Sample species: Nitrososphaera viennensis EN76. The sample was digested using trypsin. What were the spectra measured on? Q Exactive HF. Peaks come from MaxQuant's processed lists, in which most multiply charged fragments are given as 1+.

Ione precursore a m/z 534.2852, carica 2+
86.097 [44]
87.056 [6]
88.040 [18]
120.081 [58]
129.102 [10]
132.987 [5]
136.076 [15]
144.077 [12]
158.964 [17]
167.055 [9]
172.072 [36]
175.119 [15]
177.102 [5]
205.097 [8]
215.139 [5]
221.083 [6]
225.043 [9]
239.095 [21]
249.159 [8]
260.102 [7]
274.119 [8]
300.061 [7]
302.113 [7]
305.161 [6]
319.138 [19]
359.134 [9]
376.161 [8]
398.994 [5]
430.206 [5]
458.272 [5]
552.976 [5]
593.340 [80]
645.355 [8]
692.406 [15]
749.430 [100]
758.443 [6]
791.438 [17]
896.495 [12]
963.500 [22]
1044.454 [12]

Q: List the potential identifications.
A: NGFGVGTIFR
Est. probability: 99%

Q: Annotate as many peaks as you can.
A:
86.097	immonium L/I
87.056	a1
120.081	immonium F
144.077	a2
172.072	b2
175.119	y1
177.102	internal GF-28
205.097	internal GF
215.139	internal TI
302.113	b3-17
305.161	y2-17
319.138	b3
359.134	b4-17
376.161	b4
593.340	y5
692.406	y6
749.430	y7
896.495	y8

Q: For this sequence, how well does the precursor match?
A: Computed m/z 534.2853, giving -0.1 ppm error.

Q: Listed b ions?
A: b2, b3 and b4.

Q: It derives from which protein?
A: Putative polyketide cyclase/dehydrase (NVIE_027600, A0A060HUD3), residues 46 to 55.

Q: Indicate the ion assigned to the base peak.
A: m/z 749.430 = y7; the last 7 residues (GVGTIFR), charge 1+.